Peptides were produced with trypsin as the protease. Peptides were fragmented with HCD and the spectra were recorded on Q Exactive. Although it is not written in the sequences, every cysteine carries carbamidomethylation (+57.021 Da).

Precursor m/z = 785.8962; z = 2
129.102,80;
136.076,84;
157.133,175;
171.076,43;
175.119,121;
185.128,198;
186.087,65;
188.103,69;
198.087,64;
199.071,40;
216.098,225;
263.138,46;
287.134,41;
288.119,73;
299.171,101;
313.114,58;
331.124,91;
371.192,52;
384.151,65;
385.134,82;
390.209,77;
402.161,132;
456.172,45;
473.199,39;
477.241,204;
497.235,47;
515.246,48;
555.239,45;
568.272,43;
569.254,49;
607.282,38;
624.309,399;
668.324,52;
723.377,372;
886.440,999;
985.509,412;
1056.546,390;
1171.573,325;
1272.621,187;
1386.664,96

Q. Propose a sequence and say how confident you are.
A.
1) LANTDAVYVFSSQR [0.99]

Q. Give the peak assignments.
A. 136.076 is imm. Y, 157.133 is a2, 175.119 is y1, 185.128 is b2, 186.087 is int. AN, 188.103 is int. NT-CO, 198.087 is int. NT-H2O, 216.098 is int. NT, 263.138 is int. VY, 287.134 is int. ANT, 288.119 is int. TDA, 299.171 is b3, 313.114 is int. NTD-H2O, 331.124 is int. NTD, 390.209 is y3, 402.161 is int. ANTD, 477.241 is y4, 497.235 is b5-H2O, 515.246 is b5, 568.272 is b6-H2O, 569.254 is b6-NH3, 607.282 is y5-NH3, 624.309 is y5, 668.324 is b7-NH3, 723.377 is y6, 886.440 is y7, 985.509 is y8, 1056.546 is y9, 1171.573 is y10, 1272.621 is y11, 1386.664 is y12

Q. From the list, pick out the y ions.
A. y1, y3, y4, y5, y6, y7, y8, y9, y10, y11 and y12.

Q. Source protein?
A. Bifunctional glucose-6-phosphate/mannose-6-phosphate isomerase C-terminal domain-containing protein (COPRO5265_1302, B5YA06, Coprothermobacter proteolyticus), residues 181 to 194.